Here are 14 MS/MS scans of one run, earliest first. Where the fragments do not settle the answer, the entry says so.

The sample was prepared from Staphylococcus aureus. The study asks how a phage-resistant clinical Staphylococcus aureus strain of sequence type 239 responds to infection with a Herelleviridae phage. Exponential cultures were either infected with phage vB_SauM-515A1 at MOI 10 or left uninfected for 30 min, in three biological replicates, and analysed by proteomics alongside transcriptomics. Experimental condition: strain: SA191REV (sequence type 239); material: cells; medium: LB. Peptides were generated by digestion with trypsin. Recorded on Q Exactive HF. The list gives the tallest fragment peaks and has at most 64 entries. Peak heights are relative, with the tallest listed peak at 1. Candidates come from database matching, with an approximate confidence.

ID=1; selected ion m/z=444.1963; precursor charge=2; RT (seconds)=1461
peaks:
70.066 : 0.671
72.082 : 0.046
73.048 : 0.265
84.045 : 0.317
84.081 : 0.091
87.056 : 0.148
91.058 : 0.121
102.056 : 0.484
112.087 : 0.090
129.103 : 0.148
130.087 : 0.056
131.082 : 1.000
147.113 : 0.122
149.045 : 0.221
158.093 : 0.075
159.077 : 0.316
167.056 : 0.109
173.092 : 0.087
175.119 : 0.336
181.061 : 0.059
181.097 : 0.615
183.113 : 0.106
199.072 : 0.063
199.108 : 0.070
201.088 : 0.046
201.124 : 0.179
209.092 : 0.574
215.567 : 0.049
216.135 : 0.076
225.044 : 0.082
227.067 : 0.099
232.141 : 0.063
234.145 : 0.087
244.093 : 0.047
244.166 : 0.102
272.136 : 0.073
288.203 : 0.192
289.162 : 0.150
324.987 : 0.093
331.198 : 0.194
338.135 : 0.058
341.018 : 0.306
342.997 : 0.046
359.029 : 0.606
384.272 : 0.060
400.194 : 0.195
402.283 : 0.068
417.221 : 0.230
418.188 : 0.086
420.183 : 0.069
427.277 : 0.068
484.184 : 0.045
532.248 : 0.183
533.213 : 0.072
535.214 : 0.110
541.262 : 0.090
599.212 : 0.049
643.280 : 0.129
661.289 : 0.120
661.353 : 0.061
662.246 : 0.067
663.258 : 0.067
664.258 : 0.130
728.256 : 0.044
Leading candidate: EPEDQNR
Est. probability: 90%
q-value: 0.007
Fragment assignments: imm(P) 70.066, b2-H2O 209.092, a1 102.056, y1 175.119, imm(E-H2O) 84.045, y3 417.221, y3-NH3 400.194, y4 532.248, y2 289.162, imm(N) 87.056, y5-H2O 643.280, y5 661.289, imm(R-NH3) 112.087, y1-NH3 158.093, y2-NH3 272.136, a2 199.108, b3-H2O 338.135

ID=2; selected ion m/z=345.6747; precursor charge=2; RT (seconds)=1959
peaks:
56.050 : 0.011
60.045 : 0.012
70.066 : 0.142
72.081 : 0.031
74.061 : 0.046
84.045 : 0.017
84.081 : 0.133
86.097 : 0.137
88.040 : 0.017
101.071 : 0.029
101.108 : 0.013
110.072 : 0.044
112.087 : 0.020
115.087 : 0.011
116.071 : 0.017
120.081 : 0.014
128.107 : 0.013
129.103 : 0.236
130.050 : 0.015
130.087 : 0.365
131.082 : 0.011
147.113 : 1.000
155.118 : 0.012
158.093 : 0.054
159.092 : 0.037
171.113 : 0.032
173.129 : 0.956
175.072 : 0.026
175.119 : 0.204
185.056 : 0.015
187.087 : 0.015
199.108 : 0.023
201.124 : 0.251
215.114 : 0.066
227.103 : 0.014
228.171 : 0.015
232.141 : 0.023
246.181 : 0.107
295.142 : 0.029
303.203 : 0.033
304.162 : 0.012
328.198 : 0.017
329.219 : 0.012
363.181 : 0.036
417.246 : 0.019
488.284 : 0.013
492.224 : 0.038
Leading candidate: unidentified

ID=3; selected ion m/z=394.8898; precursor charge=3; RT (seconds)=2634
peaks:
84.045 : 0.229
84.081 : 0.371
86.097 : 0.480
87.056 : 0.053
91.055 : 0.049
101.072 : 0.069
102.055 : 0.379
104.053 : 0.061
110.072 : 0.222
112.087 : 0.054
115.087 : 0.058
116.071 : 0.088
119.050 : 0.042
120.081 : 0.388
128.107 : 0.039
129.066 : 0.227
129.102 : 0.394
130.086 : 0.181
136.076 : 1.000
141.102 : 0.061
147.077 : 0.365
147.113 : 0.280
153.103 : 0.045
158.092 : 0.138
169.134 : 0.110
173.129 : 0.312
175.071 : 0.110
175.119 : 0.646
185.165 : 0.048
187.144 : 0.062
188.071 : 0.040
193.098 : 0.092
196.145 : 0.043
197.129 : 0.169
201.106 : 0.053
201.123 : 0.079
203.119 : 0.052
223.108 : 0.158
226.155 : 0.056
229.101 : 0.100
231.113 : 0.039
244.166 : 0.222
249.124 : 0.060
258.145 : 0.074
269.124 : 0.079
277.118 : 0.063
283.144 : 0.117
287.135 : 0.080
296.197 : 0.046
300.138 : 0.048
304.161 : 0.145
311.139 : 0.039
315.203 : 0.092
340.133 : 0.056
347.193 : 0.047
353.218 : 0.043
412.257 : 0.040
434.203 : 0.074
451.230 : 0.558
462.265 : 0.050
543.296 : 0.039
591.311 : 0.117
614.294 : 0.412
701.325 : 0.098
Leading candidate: SKPVVEPMAPK
Est. probability: 85%
Could also be: something unlisted, probability 15%
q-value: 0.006
Fragment assignments: y1-H2O 129.102, imm(E) 102.055, imm(K-NH3) 84.081, y1 147.113, imm(E-H2O) 84.045, y2 244.166, y1-NH3 130.086, y3 315.203, imm(M) 104.053, y2-H2O 226.155, b4 412.257, y5 543.296

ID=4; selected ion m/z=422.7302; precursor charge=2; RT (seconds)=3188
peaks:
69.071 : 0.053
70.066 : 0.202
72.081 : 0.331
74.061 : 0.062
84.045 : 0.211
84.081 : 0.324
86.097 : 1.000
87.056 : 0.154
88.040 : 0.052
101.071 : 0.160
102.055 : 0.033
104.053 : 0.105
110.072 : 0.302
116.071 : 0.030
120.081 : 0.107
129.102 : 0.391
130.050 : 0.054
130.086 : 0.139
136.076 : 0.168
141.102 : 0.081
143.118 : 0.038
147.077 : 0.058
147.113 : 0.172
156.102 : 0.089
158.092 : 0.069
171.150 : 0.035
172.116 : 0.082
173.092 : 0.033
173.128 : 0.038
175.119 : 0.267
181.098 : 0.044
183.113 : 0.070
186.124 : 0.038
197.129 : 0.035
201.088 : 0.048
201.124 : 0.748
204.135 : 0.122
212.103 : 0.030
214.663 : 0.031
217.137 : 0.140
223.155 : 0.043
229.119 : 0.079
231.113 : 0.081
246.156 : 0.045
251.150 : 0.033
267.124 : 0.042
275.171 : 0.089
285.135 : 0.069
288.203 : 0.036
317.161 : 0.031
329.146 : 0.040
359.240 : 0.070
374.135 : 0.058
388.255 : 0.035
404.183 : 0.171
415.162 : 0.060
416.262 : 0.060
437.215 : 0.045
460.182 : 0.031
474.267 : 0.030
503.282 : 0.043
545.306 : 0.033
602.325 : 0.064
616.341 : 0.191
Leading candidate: no reliable match

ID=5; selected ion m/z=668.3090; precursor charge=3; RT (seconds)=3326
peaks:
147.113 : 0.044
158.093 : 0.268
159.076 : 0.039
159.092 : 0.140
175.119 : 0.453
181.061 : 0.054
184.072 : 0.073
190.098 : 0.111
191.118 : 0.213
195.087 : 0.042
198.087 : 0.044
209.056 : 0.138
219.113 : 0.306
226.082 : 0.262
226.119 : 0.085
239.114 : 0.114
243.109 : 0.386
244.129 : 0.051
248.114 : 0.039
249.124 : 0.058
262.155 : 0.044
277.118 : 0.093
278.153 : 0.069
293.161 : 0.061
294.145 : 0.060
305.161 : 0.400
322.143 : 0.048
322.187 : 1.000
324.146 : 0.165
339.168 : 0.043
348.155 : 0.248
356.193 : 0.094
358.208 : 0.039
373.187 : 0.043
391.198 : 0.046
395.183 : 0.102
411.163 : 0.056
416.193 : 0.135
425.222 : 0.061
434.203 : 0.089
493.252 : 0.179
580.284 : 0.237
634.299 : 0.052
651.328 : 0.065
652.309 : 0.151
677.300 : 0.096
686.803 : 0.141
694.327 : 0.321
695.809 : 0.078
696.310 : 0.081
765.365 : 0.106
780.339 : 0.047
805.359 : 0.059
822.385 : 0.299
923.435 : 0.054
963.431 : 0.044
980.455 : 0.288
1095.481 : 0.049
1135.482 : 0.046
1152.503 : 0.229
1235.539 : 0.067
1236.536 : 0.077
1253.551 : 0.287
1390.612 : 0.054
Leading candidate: not identified

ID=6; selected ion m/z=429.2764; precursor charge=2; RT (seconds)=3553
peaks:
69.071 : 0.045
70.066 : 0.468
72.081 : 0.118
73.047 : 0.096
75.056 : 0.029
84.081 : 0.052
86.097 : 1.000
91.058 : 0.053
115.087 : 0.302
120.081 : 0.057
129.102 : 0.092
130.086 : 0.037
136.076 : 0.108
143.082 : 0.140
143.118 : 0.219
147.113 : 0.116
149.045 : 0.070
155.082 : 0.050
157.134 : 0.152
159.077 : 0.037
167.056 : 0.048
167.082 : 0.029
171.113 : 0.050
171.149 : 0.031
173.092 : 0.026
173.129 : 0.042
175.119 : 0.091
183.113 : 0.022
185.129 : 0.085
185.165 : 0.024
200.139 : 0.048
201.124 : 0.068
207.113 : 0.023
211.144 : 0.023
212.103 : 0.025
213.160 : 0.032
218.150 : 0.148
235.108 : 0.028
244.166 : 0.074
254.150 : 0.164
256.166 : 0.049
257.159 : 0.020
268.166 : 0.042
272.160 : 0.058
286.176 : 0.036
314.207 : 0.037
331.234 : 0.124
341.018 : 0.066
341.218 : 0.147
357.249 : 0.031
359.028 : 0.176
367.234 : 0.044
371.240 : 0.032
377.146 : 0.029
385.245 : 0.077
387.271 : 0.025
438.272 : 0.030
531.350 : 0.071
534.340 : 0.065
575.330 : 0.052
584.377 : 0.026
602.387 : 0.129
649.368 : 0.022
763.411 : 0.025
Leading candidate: SLAIVVGAK
Est. probability: 60%
Could also be: something unlisted, probability 40%
Fragment assignments: imm(L/I) 86.097, b3-H2O 254.150, y2 218.150, imm(V) 72.081, y1 147.113, y1-H2O 129.102, b4 385.245, a3 244.166, b2 201.124, b3 272.160, imm(K-NH3) 84.081, int VVG 256.166, y2-H2O 200.139, b4-H2O 367.234, a2 173.129, y1-NH3 130.086, a4 357.249, b2-H2O 183.113, y3-H2O 257.159

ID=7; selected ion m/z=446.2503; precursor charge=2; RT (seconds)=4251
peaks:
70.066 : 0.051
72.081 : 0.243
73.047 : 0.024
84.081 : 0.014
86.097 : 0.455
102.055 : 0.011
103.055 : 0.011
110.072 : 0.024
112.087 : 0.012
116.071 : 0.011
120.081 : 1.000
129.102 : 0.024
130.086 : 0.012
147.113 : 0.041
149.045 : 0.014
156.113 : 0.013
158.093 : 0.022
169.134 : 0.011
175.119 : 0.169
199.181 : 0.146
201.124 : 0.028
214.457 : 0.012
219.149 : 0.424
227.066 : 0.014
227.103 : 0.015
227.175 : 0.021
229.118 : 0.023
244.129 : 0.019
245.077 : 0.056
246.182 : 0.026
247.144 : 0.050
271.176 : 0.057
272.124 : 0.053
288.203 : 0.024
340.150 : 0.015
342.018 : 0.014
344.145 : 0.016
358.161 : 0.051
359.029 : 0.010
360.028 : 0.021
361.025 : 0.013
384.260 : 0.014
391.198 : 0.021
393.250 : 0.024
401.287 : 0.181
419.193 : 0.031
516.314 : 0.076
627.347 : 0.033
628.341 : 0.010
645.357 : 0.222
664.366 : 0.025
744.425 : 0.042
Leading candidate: FVEDLIR
Est. probability: 95%
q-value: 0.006
Fragment assignments: imm(F) 120.081, imm(L/I) 86.097, a2 219.149, imm(V) 72.081, y5 645.357, y3 401.287, y1 175.119, int LI-CO 199.181, y4 516.314, y2-NH3 271.176, int ED 245.077, int EDL 358.161, b2 247.144, y6 744.425, y5-H2O 627.347, int VE-CO 201.124, y2 288.203, int VE 229.118, y1-NH3 158.093, int LI 227.175, int VED 344.145, int EDL-H2O 340.150, int ED-H2O 227.066, y3-NH3 384.260, imm(R-NH3) 112.087, imm(E) 102.055

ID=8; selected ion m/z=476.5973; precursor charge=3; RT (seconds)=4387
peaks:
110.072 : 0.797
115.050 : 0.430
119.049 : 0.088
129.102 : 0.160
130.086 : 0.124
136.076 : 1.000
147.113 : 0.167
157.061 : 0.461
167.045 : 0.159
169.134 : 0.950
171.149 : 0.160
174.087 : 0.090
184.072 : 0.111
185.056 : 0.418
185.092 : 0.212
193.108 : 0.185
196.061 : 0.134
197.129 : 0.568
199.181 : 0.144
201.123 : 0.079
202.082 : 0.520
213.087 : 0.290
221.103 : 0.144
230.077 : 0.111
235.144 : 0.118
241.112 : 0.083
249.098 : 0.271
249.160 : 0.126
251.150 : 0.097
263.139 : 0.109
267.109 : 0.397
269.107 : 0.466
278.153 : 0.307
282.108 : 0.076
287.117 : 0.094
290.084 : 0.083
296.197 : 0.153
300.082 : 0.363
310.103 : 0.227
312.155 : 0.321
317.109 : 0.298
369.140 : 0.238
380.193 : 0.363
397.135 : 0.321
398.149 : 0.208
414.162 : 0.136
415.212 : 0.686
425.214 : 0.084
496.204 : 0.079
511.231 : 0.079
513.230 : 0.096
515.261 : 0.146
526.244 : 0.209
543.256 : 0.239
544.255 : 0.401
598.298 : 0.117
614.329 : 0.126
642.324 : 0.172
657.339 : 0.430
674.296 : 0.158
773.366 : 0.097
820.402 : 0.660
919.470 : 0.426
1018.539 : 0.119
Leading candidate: LLDSDLSSLHISK
Est. probability: 30%
Could also be: something unlisted, probability 70%
Fragment assignments: imm(H) 110.072, b6 657.339, b5 544.255, b5-H2O 526.244, y1 147.113, y1-H2O 129.102, a2 199.181, y1-NH3 130.086

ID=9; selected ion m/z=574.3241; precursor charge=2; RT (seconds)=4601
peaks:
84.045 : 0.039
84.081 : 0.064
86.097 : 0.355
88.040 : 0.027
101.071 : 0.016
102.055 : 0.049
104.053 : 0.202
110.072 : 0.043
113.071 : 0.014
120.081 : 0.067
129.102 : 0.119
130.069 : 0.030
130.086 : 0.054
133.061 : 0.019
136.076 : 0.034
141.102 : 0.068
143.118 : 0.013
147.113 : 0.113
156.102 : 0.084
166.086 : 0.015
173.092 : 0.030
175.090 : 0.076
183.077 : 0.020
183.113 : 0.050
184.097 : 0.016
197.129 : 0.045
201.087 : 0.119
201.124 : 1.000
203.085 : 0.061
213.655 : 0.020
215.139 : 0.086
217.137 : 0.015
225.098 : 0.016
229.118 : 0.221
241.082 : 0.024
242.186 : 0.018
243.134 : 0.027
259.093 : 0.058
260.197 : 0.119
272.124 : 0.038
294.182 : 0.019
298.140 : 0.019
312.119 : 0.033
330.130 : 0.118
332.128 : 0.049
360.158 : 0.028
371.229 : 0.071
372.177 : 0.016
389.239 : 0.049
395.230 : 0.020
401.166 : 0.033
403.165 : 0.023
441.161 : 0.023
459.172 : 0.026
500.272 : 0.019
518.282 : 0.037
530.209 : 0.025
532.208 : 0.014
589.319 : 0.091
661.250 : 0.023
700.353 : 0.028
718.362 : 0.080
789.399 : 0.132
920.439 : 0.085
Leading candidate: no confident match
Seems to contain ions of: DIMAEAEELK (2+, m/z 574.78): y1 147.113, b2 229.118, y2 260.197, b3 360.158, y3 389.239, y4 518.282, y5 589.319, y6 718.362, y7 789.399, y8 920.439

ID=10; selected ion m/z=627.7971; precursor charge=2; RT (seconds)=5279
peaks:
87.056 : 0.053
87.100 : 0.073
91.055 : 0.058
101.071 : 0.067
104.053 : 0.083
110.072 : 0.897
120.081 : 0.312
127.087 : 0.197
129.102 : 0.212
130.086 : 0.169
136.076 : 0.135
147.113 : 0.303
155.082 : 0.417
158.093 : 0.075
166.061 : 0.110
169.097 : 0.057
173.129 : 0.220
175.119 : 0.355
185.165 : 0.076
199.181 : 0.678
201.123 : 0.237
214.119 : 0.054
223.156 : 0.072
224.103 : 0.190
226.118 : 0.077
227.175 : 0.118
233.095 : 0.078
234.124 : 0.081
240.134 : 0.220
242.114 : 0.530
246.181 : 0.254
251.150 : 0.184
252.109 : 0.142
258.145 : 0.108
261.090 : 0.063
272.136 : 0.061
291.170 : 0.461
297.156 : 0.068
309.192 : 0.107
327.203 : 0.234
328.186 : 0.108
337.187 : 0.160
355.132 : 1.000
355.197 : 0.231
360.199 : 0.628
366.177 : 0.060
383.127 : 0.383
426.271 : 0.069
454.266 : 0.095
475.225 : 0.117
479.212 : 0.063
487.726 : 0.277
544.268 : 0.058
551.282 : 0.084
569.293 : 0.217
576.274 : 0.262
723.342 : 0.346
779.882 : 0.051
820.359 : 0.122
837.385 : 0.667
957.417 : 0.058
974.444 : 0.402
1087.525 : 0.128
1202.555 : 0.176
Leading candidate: not identified
Seems to contain ions of: LLPGSLVDIHNFTDANR (3+, m/z 628.00): y1 175.119, b2 227.175, y3 360.199, y4 475.225, y5 576.274, y6 723.342, y7 837.385, y8 974.444, y9 1087.525, y10 1202.555

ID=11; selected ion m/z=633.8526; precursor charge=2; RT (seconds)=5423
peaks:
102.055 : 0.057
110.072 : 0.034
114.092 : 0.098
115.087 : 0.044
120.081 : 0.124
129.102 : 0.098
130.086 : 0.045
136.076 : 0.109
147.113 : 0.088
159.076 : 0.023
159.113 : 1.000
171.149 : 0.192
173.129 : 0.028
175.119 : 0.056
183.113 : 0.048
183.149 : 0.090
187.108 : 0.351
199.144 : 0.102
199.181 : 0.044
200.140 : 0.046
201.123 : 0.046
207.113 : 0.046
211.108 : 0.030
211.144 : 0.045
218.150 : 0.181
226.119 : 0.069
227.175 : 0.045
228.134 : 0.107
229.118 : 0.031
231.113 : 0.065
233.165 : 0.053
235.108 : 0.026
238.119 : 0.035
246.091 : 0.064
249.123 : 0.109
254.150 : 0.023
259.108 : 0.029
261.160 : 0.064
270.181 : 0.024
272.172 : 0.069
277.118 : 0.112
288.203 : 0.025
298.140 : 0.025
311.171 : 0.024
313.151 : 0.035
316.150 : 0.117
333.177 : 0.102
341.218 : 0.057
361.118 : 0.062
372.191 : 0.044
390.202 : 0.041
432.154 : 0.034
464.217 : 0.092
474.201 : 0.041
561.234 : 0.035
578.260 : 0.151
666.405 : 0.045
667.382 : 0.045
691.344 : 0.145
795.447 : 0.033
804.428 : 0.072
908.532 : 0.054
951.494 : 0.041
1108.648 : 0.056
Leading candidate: unknown
Seems to contain ions of: SVEFLLNMDAK (2+, m/z 633.82): y1 147.113, b2 187.108, y2 218.150, b3 316.150, y3 333.177, y4 464.217, y5 578.260, y6 691.344, y7 804.428, y8 951.494

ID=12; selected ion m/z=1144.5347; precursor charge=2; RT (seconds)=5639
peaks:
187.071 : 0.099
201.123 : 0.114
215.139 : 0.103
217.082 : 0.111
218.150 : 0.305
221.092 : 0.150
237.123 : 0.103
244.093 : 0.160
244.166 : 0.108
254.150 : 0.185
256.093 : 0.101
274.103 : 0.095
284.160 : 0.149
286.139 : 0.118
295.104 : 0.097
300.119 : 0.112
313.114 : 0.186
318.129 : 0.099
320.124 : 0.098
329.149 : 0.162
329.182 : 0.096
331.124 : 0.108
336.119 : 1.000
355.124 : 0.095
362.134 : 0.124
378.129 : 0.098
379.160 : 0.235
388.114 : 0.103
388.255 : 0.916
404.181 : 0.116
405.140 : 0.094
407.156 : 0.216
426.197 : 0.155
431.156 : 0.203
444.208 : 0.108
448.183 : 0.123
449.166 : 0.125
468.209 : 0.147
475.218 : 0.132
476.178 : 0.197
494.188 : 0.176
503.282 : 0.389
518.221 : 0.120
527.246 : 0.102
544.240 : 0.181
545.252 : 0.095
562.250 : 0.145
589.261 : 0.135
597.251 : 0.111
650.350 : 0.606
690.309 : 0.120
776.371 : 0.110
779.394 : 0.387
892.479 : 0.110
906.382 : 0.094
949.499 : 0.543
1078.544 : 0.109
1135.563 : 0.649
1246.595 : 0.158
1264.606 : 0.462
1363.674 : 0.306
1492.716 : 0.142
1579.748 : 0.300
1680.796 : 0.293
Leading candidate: unidentified

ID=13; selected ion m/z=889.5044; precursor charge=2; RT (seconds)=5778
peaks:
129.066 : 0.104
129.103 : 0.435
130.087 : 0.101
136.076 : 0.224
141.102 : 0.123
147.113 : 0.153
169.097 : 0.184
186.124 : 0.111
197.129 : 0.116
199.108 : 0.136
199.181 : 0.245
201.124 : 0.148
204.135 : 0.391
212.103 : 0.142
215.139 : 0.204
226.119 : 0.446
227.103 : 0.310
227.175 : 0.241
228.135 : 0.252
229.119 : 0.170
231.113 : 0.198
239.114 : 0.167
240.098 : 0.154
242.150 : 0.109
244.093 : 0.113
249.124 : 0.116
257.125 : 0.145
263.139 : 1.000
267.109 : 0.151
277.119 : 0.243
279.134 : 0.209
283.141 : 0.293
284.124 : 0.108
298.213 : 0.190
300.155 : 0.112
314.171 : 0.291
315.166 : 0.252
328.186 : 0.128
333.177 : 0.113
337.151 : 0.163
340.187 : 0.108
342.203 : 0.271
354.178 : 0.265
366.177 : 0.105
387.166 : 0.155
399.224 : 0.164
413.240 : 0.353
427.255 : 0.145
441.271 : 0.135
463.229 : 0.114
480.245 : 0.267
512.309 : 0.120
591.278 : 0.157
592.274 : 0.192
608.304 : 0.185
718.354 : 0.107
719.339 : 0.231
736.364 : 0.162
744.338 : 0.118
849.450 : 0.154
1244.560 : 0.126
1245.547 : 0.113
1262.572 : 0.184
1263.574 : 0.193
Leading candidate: unknown
Seems to contain ions of: ELKEEHGYFEPQQFENPANPEVHELTTGPELLQQFEGK (5+, m/z 888.63): y1 147.113, y2 204.135, y3 333.177, y4 480.245, y5 608.304, y6 736.364, y7 849.450, b10 1262.572

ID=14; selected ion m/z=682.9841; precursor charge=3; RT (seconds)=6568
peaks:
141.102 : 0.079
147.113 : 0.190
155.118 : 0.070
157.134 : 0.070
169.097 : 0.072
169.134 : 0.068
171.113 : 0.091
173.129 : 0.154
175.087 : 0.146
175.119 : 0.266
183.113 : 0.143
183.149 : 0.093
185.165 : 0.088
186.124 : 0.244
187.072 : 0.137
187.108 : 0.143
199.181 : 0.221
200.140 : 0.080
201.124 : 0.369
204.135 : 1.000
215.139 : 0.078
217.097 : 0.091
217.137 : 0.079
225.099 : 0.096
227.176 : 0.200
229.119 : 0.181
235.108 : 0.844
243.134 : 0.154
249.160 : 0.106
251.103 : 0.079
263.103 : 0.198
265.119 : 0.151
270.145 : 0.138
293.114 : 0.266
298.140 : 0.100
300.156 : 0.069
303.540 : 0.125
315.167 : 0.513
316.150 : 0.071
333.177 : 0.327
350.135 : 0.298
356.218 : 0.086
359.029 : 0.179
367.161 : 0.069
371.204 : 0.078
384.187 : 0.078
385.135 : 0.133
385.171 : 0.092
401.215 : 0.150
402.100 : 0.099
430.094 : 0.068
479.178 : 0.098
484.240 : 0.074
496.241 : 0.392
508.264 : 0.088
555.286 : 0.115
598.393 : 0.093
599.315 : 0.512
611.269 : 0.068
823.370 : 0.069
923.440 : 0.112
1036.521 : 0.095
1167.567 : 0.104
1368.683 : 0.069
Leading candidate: unknown